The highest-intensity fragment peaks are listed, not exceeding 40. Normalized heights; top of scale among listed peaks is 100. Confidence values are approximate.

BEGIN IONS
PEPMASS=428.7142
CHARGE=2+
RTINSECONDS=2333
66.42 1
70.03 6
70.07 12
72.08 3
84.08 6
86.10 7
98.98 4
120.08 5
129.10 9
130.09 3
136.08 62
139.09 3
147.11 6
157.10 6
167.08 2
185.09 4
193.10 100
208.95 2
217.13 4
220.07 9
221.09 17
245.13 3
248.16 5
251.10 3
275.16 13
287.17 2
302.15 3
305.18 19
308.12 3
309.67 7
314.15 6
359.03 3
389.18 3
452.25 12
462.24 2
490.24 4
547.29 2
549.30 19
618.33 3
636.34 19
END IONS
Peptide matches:
  GYSPFGTK (firm)
Elemental formula: C40H57N9O12 | Theoretical neutral mass: 855.4127 Da | Mass error: +1.4 ppm | Share of listed intensity explained: 87% | Cleavages seen: 6 of 7 | Source protein: Probable NADH dehydrogenase [ubiquinone] iron-sulfur protein 7, mitochondrial (ND-20, Q9VXK7) | Organism: Drosophila melanogaster | Observed mass: 855.414 Da
Peak annotations: 70.07 = imm. P, 84.08 = imm. K-NH3, 120.08 = imm. F, 129.10 = y1-H2O, 130.09 = y1-NH3, 136.08 = imm. Y, 147.11 = y1, 157.10 = internal-SP-CO, 167.08 = internal-SP-H2O, 185.09 = internal-SP, 193.10 = a2, 217.13 = internal-PF-CO, 221.09 = b2, 245.13 = internal-PF, 248.16 = y2, 251.10 = internal-YS, 275.16 = y5++, 287.17 = y3-H2O, 302.15 = internal-PFG, 305.18 = y3, 308.12 = b3, 309.67 = y6-H2O++, 389.18 = internal-SPFG, 452.25 = y4, 549.30 = y5, 618.33 = y6-H2O, 636.34 = y6

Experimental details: Sample source (organism): Drosophila melanogaster. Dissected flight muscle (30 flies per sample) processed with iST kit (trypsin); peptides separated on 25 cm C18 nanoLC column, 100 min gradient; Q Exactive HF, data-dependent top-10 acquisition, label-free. Conditions of this sample: material: flight muscle. Protein digestion was performed with trypsin. Spectra were acquired by HCD fragmentation; the instrument was Q Exactive HF.